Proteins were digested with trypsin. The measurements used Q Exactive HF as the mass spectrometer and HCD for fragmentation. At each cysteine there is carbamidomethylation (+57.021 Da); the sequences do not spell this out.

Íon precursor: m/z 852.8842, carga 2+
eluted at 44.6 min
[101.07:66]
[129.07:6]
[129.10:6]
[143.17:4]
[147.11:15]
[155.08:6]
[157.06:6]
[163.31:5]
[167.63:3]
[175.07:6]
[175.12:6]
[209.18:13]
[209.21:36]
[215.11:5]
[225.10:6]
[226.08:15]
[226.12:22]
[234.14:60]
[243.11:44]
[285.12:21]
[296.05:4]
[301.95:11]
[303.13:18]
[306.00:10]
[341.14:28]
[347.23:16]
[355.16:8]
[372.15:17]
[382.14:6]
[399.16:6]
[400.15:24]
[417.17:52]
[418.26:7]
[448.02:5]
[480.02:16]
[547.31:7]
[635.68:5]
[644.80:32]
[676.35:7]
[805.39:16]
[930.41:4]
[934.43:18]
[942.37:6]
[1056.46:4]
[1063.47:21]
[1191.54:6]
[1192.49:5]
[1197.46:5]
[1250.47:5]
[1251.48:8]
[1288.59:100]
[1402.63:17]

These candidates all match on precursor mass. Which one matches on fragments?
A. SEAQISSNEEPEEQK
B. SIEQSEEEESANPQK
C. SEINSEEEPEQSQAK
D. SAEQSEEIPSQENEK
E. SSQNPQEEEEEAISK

E
Ion matches (b and y): 1 for A, 1 for B, 1 for C, 1 for D and 16 for E.

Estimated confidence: 99%
Fragment annotation: 147.11 -> y1 | 234.14 -> y2 | 347.23 -> y3 | 418.26 -> y4 | 547.31 -> y5 | 676.35 -> y6 | 805.39 -> y7 | 934.43 -> y8 | 1063.47 -> y9 | 1191.54 -> y10 | 1288.59 -> y11 | 644.80 -> y11++ | 1402.63 -> y12 | 175.07 -> b2 | 303.13 -> b3 | 417.17 -> b4 | 129.10 -> y1-H2O | 157.06 -> b2-H2O | 285.12 -> b3-H2O | 399.16 -> b4-H2O | 400.15 -> b4-NH3 | 215.11 -> int QN-CO | 226.12 -> int PQ | 243.11 -> int QN | 355.16 -> int PQE | 101.07 -> immonium Q